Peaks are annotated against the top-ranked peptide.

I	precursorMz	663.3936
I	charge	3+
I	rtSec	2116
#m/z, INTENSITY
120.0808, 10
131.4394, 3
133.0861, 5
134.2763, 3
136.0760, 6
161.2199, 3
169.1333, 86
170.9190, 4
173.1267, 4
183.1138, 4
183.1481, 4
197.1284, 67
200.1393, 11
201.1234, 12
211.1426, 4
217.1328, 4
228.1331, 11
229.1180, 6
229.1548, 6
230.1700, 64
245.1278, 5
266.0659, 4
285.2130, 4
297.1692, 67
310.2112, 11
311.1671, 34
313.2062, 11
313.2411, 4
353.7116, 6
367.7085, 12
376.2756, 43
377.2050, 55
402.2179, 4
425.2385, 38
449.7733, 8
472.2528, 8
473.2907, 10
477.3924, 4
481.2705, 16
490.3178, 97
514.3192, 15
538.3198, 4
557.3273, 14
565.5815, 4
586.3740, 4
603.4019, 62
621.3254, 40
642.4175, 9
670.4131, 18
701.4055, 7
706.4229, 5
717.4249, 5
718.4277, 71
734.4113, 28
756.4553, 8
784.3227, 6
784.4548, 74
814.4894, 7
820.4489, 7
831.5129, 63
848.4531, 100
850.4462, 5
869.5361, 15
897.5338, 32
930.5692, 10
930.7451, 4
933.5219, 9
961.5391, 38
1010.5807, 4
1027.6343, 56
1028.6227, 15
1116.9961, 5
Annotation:
  376.2756 y1 +K(tmt)
  490.3178 y2 +N
  603.4019 y3 +I
  718.4277 y4 +D
  831.5129 y5 +L
  1027.6343 y7 +PV
  514.3192 y7^2
  377.2050 b1 +(tmt)-M(ox)
  621.3254 b3 +PF
  734.4113 b4 +I
  848.4531 b5 +N
  961.5391 b6 +I
  473.2907 y2-NH3
  586.3740 y3-NH3
  701.4055 y4-NH3
  814.4894 y5-NH3
  557.3273 b3-CH4SO
  670.4131 b4-CH4SO
  784.4548 b5-CH4SO
  897.5338 b6-CH4SO
  169.1333 int(PV-CO)
  183.1481 int(IP-CO)
  197.1284 int(PV)
  200.1393 int(IN-CO)
  201.1234 int(LD-CO)
  211.1426 int(IP)
  217.1328 int(PF-CO)
  228.1331 int(IN)
  229.1180 int(LD)
  245.1278 int(PF)
  310.2112 int(IPV)
  425.2385 int(PVLD)
  472.2528 int(PFIN)
  538.3198 int(PVLDI)
  120.0808 imm F
  230.1700 intact tag
Putative peptide: (tmt)-M(ox)PFINIPVLDINK(tmt), very high, 99%
Formula: C87[13C]8H156N18[15N]2O23S; Cleavages seen: 10 of 12; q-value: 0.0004; Source protein: Reversion-inducing cysteine-rich protein with Kazal motifs (RECK, A0A1D5PUP4); Species: Gallus gallus; Observed mass: 1987.159 Da

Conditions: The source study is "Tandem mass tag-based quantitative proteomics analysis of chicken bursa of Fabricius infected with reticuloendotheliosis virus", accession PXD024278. The sample material stems from Gallus gallus. Experimental condition: strain: specific-pathogen-free chicken; material: bursa of Fabricius; fraction: 5. Peptides were generated by digestion with trypsin. The peptide ions were fragmented by HCD; the mass spectrometer was Q Exactive Plus.